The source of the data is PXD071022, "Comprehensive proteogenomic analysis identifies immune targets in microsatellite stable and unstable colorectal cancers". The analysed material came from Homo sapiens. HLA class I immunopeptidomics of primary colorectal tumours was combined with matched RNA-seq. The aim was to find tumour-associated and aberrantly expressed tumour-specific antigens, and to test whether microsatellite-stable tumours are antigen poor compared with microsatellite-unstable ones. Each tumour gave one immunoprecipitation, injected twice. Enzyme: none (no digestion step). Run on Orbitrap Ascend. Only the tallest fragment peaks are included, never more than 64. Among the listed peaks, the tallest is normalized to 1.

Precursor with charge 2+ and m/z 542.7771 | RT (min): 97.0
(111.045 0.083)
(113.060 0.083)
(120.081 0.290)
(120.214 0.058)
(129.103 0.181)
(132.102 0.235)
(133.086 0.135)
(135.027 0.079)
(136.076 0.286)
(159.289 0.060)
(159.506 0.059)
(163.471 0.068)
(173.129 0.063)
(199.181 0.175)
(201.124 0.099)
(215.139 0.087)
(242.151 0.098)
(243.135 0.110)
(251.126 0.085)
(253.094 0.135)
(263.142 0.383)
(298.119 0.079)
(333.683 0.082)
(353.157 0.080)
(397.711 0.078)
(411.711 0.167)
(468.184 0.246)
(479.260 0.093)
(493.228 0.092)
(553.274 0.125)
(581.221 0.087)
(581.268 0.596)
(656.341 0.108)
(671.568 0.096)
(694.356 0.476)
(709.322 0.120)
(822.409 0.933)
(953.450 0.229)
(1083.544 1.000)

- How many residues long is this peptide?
  Its length is 9 residues.

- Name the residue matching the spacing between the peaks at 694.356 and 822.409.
  That is a gap of 128.053, so it matches glutamine (Q) (residue mass 128.059).

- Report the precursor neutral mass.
  The value is 1083.540 Da, the product of (m/z − 1.00728) and 2.

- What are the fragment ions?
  [(822.409, "b7+"), (581.268, "b5+"), (694.356, "b6+"), (263.142, "y2+"), (468.184, "b4+"), (132.102, "y1+"), (953.450, "b8+"), (411.711, "b7++"), (253.094, "HD internal"), (553.274, "a5+"), (242.151, "LQ internal"), (479.260, "HDIL internal"), (353.157, "b3+")]

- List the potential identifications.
  SQHDILQMI
Assignment confidence: 99%

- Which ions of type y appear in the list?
  y1 and y2.